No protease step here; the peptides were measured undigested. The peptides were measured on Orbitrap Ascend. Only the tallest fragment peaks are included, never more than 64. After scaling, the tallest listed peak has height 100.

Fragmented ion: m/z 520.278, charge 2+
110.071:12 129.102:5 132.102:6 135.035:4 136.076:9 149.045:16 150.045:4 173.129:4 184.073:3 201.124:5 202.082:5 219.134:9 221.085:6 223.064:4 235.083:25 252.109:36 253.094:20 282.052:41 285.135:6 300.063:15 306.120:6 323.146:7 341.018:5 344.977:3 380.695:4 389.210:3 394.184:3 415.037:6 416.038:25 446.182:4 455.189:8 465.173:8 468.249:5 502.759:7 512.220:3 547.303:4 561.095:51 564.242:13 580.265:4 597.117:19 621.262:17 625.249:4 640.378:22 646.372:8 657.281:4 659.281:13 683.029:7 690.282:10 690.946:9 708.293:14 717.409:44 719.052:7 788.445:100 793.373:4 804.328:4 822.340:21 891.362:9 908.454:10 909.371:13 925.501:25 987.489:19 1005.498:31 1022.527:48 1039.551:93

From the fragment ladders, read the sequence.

Precursor: m/z 520.278; charge: 2+; neutral mass: 1038.541 Da.

Here is the y series, read from the C-terminus and starting from water plus a proton (19.018):
y1 132.102: +113.084 = L/I
y ion 547.303: +415.201 = a gap, not read here
y ion 646.372: +99.069 = V
y ion 717.409: +71.037 = A
y ion 788.445: +71.036 = A
y ion 925.501: +137.056 = H
From the last y ion up to MH+: 114.05 = N

b series, N-terminal end first, starting from the mass of a proton (1.007):
b2 252.109: +251.102 = tentatively H + N, order unknown
b3 323.146: +71.037 = A
b4 394.184: +71.038 = A
b ion 908.454: +514.270 = a gap, not read here
Mass difference, last b ion to MH+ minus H2O: 113.08 = L/I

That gives NHAAV[415.201 Da]L; these steps do not settle the rest. Mass does not tell L from I, so L stands for either.

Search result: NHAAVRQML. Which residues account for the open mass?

415.201: RQM, 415.200 by calculation
Total: 1038.539 Da calculated, 1038.541 Da from the precursor.

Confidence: secure
Ion assignments:
* 110.071 = immonium H
* 132.102 = y1
* 235.083 = b2-NH3
* 252.109 = b2
* 306.120 = b3-NH3
* 323.146 = b3
* 380.695 = b7-NH3++
* 389.210 = b7++
* 394.184 = b4
* 547.303 = y4
* 646.372 = y5
* 717.409 = y6
* 788.445 = y7
* 908.454 = b8
* 925.501 = y8
* 1039.551 = parent